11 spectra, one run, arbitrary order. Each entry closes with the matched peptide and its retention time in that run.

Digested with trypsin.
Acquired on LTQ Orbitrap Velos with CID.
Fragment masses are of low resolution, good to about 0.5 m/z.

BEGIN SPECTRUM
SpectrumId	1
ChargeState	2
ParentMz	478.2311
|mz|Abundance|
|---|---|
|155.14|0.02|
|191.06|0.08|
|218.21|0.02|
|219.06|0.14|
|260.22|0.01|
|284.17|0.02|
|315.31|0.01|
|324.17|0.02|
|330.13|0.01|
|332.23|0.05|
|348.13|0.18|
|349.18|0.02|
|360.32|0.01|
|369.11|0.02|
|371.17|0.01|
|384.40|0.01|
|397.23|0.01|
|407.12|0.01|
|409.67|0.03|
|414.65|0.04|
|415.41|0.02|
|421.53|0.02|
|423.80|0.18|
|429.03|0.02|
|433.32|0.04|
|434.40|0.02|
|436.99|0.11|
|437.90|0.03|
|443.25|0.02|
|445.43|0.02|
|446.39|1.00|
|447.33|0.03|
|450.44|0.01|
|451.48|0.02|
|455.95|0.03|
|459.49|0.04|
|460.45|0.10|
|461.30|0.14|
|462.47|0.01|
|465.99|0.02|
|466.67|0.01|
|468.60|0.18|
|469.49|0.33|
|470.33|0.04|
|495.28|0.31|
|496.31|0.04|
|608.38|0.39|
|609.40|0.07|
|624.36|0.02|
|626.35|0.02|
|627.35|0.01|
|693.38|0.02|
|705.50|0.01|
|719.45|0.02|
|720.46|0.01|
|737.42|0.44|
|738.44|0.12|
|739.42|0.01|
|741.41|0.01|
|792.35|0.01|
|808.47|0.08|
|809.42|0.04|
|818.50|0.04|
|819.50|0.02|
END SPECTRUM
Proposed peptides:
  M[Oxidation]AEIYNAK: high, 99%
Annotated peaks:
ion	m/z
y6+	737.42
y5+	608.38
parent-H2O++	469.49
y4+	495.28
b3+	348.13
b2+	219.06
b4+	461.30
a2+	191.06
y7+	808.47
y5+ M+1	609.40
y3+	332.23
a4+	433.32
y4+ M+1	496.31
b7+	809.42
y2+	218.21
b5+	624.36
b4+ M+1	462.47
Elution time: 21.1 minutes

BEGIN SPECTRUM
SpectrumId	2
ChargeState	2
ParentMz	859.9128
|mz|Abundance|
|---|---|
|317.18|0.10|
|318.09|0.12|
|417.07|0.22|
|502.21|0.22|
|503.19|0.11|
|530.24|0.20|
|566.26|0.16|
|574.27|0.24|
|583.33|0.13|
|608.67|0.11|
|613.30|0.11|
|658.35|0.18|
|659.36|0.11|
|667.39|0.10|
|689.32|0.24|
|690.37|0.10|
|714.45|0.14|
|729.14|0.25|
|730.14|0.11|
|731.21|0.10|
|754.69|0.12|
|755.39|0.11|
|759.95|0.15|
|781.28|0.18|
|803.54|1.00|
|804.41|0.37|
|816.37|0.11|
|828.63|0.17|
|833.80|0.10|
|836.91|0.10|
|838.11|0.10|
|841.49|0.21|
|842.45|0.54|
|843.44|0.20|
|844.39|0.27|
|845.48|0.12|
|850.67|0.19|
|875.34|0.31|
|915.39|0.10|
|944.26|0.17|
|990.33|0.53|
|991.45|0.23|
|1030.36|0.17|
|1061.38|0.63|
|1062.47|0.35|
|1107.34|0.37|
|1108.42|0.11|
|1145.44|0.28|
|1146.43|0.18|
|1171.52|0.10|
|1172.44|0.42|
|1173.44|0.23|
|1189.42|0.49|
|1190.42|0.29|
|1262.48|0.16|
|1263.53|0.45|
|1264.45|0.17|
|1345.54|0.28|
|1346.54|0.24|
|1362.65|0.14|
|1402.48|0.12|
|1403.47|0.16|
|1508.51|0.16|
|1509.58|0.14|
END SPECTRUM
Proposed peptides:
  LPYGVQADADDAADAVK: high, 99%
Annotated peaks:
ion	m/z
y16++	803.54
y11+	1061.38
y10+	990.33
y12+	1189.42
y12-NH3+	1172.44
y11+ M+1	1062.47
y9+	875.34
y12+ M+1	1190.42
b11+	1145.44
y14+	1345.54
b8+	844.39
y6+	574.27
y7+	689.32
y14+ M+1	1346.54
y12-NH3+ M+1	1173.44
y10+ M+1	991.45
a5+	502.21
b5+	530.24
b6+	658.35
b11+ M+1	1146.43
b10+	1030.36
y15+	1508.51
y15+ M+1	1509.58
b14+	1402.48
y15++	754.69
b8+ M+1	845.48
a8+	816.37
y5+	503.19
b9+	915.39
y3+	317.18
y7+ M+1	690.37
Elution time: 49.2 minutes

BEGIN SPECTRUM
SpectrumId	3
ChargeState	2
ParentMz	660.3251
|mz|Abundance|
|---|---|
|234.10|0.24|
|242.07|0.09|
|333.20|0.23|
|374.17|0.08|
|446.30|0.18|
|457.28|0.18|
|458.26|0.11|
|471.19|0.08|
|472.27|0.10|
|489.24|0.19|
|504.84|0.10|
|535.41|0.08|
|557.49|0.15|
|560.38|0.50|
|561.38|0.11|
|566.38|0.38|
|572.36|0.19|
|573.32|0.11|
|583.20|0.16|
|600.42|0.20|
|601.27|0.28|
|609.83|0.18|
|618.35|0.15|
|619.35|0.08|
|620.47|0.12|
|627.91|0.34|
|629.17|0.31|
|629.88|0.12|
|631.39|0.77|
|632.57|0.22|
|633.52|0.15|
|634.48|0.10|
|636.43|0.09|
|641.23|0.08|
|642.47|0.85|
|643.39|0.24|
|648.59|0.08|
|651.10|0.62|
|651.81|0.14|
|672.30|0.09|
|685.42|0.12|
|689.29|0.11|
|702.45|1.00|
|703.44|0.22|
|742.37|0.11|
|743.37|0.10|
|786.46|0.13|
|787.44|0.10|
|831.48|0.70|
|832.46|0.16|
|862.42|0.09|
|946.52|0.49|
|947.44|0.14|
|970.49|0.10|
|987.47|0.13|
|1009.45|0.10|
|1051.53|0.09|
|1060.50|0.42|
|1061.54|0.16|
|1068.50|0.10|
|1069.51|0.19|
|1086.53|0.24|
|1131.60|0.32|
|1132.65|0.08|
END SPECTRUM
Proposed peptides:
  TSANDEAANLVSK: high, 99%
Annotated peaks:
ion	m/z
y7+	702.45
y6+	631.39
y8+	831.48
parent-H2O++	651.10
y5+	560.38
y9+	946.52
y10+	1060.50
y11++	566.38
y11+	1131.60
b6-NH3+	601.27
y2+	234.10
b11+	1086.53
y3+	333.20
y6+ M+1	632.57
y7+ M+1	703.44
b5+	489.24
b11-NH3+	1069.51
y4+	446.30
y12++	609.83
y8+ M+1	832.46
y10+ M+1	1061.54
b6+	618.35
y9+ M+1	947.44
b10+	987.47
y7-NH3+	685.42
b8-H2O+	742.37
y5+ M+1	561.38
b7+	689.29
b5-NH3+	472.27
b11-H2O+	1068.50
b10-NH3+	970.49
b7-NH3+	672.30
b3-H2O+	242.07
b5-H2O+	471.19
b6+ M+1	619.35
y11+ M+1	1132.65
b4+	374.17
Elution time: 32.6 minutes

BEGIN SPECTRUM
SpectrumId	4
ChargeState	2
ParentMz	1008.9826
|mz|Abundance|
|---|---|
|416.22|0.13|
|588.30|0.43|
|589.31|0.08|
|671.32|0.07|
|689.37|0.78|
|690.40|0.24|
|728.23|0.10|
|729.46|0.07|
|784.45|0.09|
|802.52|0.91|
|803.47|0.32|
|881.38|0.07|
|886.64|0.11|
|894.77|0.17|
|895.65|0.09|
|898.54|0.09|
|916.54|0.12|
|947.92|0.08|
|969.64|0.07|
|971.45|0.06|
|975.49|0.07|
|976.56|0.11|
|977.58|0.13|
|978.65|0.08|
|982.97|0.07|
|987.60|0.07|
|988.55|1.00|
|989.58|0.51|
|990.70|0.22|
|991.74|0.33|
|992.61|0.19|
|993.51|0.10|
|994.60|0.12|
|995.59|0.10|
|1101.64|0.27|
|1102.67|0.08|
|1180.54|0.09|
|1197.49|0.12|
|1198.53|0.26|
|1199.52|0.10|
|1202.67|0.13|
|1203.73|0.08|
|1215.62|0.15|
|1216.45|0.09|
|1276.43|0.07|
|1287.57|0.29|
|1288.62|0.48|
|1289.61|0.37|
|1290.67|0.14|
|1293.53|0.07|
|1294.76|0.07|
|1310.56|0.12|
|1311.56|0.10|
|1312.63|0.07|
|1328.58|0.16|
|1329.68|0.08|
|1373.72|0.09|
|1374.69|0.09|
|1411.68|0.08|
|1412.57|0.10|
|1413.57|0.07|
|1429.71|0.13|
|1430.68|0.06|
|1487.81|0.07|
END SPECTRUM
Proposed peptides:
  DLADDNGNTLWLTGDQIR: high, 99%
Annotated peaks:
ion	m/z
y8+	988.55
y7+	802.52
y6+	689.37
y8+ M+1	989.58
y5+	588.30
y7+ M+1	803.47
y9+	1101.64
b11-NH3+	1198.53
y6+ M+1	690.40
b12+	1328.58
b11+	1215.62
b13+	1429.71
y3+	416.22
y10+	1202.67
b12-H2O+	1310.56
b11-H2O+	1197.49
b11-NH3+ M+1	1199.52
b13-NH3+	1412.57
b11+ M+1	1216.45
y12+ M+1	1374.69
y12+	1373.72
y7-H2O+	784.45
y10+ M+1	1203.73
y9+ M+1	1102.67
b12+ M+1	1329.68
b13-H2O+	1411.68
y5+ M+1	589.31
b13-NH3+ M+1	1413.57
y6-H2O+	671.32
y13+	1487.81
b13+ M+1	1430.68
y8-NH3+	971.45
Elution time: 76.4 minutes

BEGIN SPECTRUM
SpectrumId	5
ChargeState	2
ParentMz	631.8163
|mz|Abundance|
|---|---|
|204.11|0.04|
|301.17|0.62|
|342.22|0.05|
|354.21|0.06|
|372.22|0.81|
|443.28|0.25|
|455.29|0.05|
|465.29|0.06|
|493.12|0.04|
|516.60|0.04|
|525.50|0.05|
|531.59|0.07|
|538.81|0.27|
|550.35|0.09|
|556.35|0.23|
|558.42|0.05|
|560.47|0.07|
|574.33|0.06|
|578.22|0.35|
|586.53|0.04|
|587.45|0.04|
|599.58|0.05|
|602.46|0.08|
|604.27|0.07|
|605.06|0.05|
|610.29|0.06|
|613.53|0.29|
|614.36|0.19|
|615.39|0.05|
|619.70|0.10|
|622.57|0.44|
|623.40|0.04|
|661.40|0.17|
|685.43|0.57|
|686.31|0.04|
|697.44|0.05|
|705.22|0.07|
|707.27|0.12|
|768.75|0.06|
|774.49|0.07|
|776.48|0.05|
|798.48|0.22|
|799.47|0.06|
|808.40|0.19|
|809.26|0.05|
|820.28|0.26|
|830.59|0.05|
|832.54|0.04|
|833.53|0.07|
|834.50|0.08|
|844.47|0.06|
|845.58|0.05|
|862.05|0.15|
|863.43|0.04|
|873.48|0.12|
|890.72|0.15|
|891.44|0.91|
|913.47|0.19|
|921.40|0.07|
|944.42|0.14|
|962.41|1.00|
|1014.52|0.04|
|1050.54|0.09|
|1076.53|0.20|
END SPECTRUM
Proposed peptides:
  GEYDIELAAPGK: high, 99%
Annotated peaks:
ion	m/z
b9+	962.41
b8+	891.44
y4+	372.22
y3+	301.17
y7+	685.43
parent-H2O++	622.57
b5+	578.22
y10++	538.81
b7+	820.28
y5+	443.28
y6+	556.35
y8+	798.48
y10+	1076.53
y9+	913.47
b9-H2O+	944.42
b6+	707.27
b4+	465.29
y4-H2O+	354.21
y8+ M+1	799.47
a8+	863.43
y7+ M+1	686.31
y2+	204.11
Elution time: 49.9 minutes

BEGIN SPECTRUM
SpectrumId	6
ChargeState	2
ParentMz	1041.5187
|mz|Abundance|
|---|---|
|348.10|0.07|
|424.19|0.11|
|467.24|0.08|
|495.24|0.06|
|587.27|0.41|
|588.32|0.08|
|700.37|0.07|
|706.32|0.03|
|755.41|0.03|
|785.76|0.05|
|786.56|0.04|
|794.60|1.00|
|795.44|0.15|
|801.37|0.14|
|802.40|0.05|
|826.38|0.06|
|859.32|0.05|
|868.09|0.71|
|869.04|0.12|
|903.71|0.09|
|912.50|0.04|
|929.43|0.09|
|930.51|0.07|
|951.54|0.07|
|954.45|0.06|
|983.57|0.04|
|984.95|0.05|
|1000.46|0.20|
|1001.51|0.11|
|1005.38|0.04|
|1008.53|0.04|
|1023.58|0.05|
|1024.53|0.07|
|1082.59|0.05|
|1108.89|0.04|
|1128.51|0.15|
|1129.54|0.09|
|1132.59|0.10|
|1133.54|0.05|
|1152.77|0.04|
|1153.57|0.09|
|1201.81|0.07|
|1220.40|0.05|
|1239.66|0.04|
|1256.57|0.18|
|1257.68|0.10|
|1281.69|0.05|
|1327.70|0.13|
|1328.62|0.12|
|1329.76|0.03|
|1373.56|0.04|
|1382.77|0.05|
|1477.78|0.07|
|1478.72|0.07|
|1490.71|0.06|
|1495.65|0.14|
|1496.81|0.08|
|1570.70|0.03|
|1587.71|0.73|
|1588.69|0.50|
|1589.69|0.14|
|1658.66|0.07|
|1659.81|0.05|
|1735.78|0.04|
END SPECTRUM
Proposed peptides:
  IYAFPYAQQAQTIYYNK: high, 99%
Annotated peaks:
ion	m/z
y13++	794.60
y13+	1587.71
y14++	868.09
y13+ M+1	1588.69
y4+	587.27
y8+	1000.46
y10+	1256.57
y9+	1128.51
y6+	801.37
b13+	1495.65
y11+	1327.70
y11+ M+1	1328.62
y8+ M+1	1001.51
y3+	424.19
y10+ M+1	1257.68
b10+	1153.57
y15++	903.71
y9+ M+1	1129.54
y7+	929.43
y4+ M+1	588.32
b13+ M+1	1496.81
a4+	467.24
b3+	348.10
b14+	1658.66
b13-NH3+	1478.72
b13-H2O+	1477.78
y5+	700.37
y12+	1490.71
b7+	826.38
b8+	954.45
b4+	495.24
b12+	1382.77
b11+	1281.69
y6+ M+1	802.40
y16++	984.95
b9+	1082.59
b14+ M+1	1659.81
y8-NH3+	983.57
y7-NH3+	912.50
y10-NH3+	1239.66
y13-NH3+	1570.70
b6+	755.41
Elution time: 60.2 minutes

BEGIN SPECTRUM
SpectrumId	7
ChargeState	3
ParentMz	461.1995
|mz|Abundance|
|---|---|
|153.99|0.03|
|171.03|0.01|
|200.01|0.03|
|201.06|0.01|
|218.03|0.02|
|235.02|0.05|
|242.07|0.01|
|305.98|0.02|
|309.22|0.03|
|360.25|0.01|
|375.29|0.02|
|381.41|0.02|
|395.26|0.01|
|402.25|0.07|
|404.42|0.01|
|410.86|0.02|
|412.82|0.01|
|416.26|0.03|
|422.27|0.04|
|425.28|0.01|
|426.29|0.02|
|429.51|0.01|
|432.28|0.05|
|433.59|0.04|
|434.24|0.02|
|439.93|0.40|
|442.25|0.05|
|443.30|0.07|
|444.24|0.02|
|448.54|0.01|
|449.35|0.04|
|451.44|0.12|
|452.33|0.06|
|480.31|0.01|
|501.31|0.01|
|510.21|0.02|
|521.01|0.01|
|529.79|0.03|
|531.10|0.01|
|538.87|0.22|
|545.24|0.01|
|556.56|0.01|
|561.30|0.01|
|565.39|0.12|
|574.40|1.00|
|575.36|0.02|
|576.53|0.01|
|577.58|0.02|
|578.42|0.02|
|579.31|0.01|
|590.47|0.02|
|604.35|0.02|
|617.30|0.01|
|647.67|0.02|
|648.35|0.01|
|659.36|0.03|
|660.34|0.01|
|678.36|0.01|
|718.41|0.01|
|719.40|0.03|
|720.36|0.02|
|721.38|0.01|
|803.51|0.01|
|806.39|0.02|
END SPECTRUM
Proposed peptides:
  SM[Oxidation]AGTDADHWFK: high, 99%
Annotated peaks:
ion	m/z
y10++	574.40
y9++	538.87
y7-NH3++ or b9++	451.44
y10-H2O++	565.39
y6++	402.25
b2+	235.02
y4++	309.22
y9-H2O++	529.79
Elution time: 38.5 minutes

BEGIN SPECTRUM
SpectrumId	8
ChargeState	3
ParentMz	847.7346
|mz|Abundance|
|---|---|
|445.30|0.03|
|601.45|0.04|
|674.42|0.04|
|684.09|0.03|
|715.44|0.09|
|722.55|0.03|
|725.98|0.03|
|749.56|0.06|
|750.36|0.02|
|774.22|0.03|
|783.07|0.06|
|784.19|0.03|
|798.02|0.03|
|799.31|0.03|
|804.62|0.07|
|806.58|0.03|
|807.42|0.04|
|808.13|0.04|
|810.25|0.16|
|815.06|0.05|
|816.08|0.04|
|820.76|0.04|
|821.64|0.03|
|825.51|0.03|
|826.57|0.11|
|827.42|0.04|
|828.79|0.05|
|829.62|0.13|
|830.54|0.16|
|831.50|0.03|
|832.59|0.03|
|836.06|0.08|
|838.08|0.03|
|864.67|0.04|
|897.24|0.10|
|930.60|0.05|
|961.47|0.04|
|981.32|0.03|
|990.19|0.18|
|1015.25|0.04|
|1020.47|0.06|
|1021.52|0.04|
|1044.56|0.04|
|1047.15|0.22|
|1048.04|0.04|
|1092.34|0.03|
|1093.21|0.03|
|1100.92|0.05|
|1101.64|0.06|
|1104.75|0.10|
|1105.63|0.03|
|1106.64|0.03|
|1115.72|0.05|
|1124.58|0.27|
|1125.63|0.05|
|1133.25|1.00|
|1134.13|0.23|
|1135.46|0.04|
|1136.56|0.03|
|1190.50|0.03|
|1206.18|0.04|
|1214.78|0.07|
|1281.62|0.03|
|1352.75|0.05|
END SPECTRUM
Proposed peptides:
  LYGDNGEDLKGSTM[Oxidation]NSQNGVNALK: high, 99%
Annotated peaks:
ion	m/z
y22++	1133.25
y20++	1047.15
y19++	990.19
y23+++	810.25
y16-H2O++	830.54
y8-NH3+	826.57
y17++	897.24
y21++	1104.75
y7+	715.44
y23++	1214.78
y15++	783.07
y9+	930.60
y6+	601.45
y8-NH3+ M+1	827.42
y10+	1044.56
y4+	445.30
y8-H2O+	825.51
b15++	806.58
Elution time: 38.6 minutes

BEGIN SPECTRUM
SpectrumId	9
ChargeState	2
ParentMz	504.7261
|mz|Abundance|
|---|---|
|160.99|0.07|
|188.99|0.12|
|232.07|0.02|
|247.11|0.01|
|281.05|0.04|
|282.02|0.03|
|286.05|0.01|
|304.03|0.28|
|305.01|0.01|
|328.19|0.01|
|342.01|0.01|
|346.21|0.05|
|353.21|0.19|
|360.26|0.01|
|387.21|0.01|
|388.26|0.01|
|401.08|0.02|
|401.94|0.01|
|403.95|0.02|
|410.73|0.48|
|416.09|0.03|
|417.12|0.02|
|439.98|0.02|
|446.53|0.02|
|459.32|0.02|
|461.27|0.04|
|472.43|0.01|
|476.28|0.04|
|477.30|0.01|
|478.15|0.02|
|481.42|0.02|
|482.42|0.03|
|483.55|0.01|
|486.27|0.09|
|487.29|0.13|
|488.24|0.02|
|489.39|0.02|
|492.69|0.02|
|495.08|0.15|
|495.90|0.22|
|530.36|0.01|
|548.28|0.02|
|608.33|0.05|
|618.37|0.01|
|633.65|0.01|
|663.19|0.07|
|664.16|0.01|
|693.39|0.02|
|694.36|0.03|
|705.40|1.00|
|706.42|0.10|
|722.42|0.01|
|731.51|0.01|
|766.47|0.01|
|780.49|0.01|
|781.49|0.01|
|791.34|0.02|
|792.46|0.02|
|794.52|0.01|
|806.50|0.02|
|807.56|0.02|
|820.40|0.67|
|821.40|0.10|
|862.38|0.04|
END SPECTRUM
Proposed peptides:
  GMDPFDQAK: high, 99%
Annotated peaks:
ion	m/z
y6+	705.40
y7+	820.40
y7++	410.73
b3+	304.03
parent-H2O++	495.90
y6++	353.21
b2+	188.99
y6+ M+1	706.42
y7+ M+1	821.40
a2+	160.99
b6+	663.19
y5+	608.33
y3+	346.21
y8++	476.28
b8+	862.38
y4+	461.27
b5+	548.28
b7+	791.34
b4+	401.08
b7+ M+1	792.46
b6+ M+1	664.16
Elution time: 44.0 minutes

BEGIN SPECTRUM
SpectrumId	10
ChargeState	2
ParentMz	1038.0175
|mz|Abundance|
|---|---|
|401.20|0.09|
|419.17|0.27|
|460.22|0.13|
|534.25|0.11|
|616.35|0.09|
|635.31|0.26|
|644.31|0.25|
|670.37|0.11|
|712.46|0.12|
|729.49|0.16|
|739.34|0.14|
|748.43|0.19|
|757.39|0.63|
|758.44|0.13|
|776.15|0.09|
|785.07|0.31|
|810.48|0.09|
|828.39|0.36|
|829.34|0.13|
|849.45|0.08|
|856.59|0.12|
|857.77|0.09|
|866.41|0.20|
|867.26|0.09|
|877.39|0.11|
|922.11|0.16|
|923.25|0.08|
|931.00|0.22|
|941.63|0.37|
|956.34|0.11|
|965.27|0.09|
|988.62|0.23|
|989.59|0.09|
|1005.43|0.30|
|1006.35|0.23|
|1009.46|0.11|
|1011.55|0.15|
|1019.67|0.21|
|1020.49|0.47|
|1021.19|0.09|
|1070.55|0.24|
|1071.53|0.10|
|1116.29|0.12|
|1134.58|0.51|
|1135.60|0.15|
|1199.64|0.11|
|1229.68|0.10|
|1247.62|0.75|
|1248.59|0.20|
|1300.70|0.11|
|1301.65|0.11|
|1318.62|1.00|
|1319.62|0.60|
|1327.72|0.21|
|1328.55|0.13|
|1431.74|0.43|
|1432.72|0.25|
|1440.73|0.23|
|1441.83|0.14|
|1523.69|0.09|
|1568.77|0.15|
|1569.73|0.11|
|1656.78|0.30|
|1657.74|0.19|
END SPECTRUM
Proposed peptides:
  LTEYHLALEQELTDGTNK: high, 99%
Annotated peaks:
ion	m/z
y12+	1318.62
y11+	1247.62
b6+	757.39
y12+ M+1	1319.62
y10+	1134.58
y13+	1431.74
b8+	941.63
b7+	828.39
y14++	785.07
y9+	1005.43
b14+	1656.78
y4+	419.17
y6+	635.31
b5+	644.31
y13+ M+1	1432.72
b9+	1070.55
b12+	1440.73
y9+ M+1	1006.35
y16++	931.00
b11+	1327.72
y11+ M+1	1248.59
y15++	866.41
y7+	748.43
b14+ M+1	1657.74
a6+	729.49
y14+	1568.77
y10+ M+1	1135.60
b6-H2O+	739.34
b12+ M+1	1441.83
b11+ M+1	1328.55
b7+ M+1	829.34
b6+ M+1	758.44
y5+	534.25
y14+ M+1	1569.73
y8+	877.39
y12-NH3+	1301.65
b9+ M+1	1071.53
b7-H2O+	810.48
y4-H2O+	401.20
a5+	616.35
b13-H2O+	1523.69
Elution time: 55.9 minutes

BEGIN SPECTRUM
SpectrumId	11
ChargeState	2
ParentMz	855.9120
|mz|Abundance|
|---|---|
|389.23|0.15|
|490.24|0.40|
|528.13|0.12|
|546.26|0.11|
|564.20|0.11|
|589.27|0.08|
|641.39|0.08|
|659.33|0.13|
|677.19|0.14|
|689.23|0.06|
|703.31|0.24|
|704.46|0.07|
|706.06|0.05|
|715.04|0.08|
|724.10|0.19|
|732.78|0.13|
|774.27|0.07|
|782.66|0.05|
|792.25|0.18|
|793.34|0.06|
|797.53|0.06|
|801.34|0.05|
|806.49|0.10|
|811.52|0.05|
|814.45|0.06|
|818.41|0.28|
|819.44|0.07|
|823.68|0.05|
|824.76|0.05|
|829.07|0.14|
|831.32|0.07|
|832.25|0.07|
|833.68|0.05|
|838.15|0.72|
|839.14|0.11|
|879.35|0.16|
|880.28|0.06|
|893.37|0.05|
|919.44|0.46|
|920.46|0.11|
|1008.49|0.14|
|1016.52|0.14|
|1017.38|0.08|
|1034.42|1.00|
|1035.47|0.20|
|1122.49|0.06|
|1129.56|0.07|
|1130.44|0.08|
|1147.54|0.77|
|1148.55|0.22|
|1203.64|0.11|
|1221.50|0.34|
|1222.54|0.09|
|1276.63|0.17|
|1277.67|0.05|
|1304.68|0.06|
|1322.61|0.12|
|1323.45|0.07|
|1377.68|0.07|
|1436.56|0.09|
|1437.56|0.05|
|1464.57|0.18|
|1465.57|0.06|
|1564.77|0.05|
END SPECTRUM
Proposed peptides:
  VFSTELDTDNVTNQK: high, 99%
Annotated peaks:
ion	m/z
y9+	1034.42
y10+	1147.54
y8+	919.44
y4+	490.24
b11+	1221.50
y7+	818.41
y6+	703.31
y10+ M+1	1148.55
y9+ M+1	1035.47
b7+	792.25
y13+	1464.57
y11+	1276.63
y3+	389.23
b6+	677.19
y9-H2O+	1016.52
b9+	1008.49
y13++	732.78
b6-H2O+	659.33
b12+	1322.61
y8+ M+1	920.46
b5-H2O+	546.26
b5+	564.20
y14++	806.49
b13+	1436.56
b11+ M+1	1222.54
y5+	589.27
y10-NH3+	1130.44
y7+ M+1	819.44
y12+	1377.68
y6+ M+1	704.46
y10-H2O+	1129.56
b7-H2O+	774.27
b12+ M+1	1323.45
y13+ M+1	1465.57
b12-H2O+	1304.68
y12++	689.23
b10+	1122.49
b7+ M+1	793.34
y11+ M+1	1277.67
b14+	1564.77
b8+	893.37
y7-NH3+	801.34
b13+ M+1	1437.56
Elution time: 45.8 minutes